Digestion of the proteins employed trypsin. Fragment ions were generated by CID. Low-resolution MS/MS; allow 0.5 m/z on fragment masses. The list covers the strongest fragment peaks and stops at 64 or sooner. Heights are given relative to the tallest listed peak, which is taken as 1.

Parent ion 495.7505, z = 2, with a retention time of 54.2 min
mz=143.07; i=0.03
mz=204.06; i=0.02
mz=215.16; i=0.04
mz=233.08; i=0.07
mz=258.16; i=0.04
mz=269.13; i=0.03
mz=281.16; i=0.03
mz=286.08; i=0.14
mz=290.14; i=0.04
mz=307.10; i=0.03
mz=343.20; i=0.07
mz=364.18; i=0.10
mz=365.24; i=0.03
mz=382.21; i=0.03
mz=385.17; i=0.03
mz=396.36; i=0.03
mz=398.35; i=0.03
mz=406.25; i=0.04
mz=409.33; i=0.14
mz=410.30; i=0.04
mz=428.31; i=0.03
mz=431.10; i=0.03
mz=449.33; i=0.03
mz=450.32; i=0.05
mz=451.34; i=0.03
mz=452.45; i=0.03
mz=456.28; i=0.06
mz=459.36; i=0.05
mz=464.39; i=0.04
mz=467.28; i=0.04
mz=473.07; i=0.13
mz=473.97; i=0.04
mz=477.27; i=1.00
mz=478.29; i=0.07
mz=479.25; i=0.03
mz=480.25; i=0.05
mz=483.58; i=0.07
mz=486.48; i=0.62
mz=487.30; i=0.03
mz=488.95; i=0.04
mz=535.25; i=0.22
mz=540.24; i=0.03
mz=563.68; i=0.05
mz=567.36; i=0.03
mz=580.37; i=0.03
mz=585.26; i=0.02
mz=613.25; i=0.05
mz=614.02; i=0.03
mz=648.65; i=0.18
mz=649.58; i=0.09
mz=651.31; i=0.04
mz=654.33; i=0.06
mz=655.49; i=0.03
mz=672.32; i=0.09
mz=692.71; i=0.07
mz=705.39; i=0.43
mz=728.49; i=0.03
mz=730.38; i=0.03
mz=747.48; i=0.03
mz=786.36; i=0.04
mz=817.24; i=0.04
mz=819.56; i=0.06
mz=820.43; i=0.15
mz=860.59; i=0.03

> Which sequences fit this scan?
  [Carbamidomethyl]-LDGIEVC[Carbamidomethyl]K: fairly high

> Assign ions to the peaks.
486.48 p-H2O++ | 705.39 y6 | 535.25 y4 | 820.43 y7 | 286.08 b2 | 343.20 b3 | 456.28 b4 | 290.14 y2-NH3 | 406.25 y3 | 258.16 a2 | 143.07 a1 | 307.10 y2 | 428.31 a4 | 567.36 b5-H2O | 585.26 b5

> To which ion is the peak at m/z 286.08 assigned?
mz=286.08; ion=b2; description=the first 2 residues (LD), charge 1+

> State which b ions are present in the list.
b2, b3, b4 and b5.